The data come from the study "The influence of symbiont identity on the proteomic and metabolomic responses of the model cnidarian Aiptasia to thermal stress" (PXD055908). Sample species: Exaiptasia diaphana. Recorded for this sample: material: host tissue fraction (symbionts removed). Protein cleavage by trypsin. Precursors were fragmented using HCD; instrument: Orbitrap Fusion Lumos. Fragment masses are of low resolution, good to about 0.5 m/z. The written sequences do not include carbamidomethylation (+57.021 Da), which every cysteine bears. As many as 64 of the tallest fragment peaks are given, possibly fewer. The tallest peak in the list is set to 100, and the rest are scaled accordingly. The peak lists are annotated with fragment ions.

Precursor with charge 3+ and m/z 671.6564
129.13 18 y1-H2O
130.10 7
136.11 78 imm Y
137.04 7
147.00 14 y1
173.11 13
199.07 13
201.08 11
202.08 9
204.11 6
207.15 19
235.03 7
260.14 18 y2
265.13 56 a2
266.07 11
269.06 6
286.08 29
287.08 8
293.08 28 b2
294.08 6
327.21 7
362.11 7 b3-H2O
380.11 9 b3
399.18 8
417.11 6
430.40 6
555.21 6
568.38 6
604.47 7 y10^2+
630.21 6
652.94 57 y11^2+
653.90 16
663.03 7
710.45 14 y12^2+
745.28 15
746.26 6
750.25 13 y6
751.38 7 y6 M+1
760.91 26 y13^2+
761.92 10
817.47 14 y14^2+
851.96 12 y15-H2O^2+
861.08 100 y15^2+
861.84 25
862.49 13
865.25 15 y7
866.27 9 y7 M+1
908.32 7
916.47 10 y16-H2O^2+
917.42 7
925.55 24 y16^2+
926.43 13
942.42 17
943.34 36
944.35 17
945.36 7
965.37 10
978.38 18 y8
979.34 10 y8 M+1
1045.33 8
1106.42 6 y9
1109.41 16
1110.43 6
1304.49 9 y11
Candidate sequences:
- YESLTDPTKLDSCQDLK: 0.99
Modified residues: only the fixed ones
Theoretical neutral mass: 2011.9408 Da
Precursor mass error: +3.2 ppm
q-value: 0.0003
Protein match: Histidine kinase/HSP90-like ATPase domain-containing protein (A0A913WZW4)
Taxon: Exaiptasia diaphana
Observed mass: 2011.947 Da
Order not shown by the fragments: S12-D15